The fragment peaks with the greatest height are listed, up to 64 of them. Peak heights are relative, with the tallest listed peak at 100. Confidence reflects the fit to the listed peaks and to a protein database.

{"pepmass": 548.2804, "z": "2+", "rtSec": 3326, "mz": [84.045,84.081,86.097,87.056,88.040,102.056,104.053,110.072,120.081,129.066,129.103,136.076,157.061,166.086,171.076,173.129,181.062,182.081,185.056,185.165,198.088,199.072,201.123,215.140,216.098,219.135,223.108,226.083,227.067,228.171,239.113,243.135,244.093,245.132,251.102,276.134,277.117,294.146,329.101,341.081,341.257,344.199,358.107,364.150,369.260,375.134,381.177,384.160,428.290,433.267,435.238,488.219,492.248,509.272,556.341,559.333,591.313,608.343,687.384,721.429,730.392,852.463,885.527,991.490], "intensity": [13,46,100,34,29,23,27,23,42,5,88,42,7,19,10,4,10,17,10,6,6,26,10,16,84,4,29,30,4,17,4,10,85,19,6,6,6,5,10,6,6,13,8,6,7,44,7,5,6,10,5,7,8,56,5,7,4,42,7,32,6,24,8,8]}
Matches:
#1 NEMLVKSQF - 0.99
Modified residues: none
Formula: C48H78N12O15S
Explained intensity: 65%
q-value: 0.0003
Protein match: Polyamine-transporting ATPase 13A3 (ATP13A3, Q9H7F0)
Position in protein: 530-538
Measured neutral mass: 1094.546 Da
Assigned peaks: 86.10: imm(L/I), 244.09: b(2), 216.10: a(2), 509.27: y(4), 84.08: imm(K-NH3), 375.13: b(3), 608.34: y(5), 120.08: imm(F), 87.06: a(1), 721.43: y(6), 226.08: b(2)-H2O, 104.05: imm(M), 852.46: y(7), 102.06: imm(E), 245.13: int(ML), 166.09: y(1), 228.17: int(VK), 344.20: int(MLV), 84.05: imm(E-H2O), 358.11: b(3)-NH3, 492.25: y(4)-NH3, 488.22: b(4), 381.18: y(3), 277.12: y(2)-NH3, 428.29: int(LVKS), 364.15: y(3)-NH3, 341.26: int(LVK), 276.13: y(2)-H2O, 294.15: y(2), 591.31: y(5)-NH3, 227.07: b(2)-NH3

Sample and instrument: The material is from Homo sapiens. Undigested sample; no protease applied. What were the spectra measured on? orbitrap.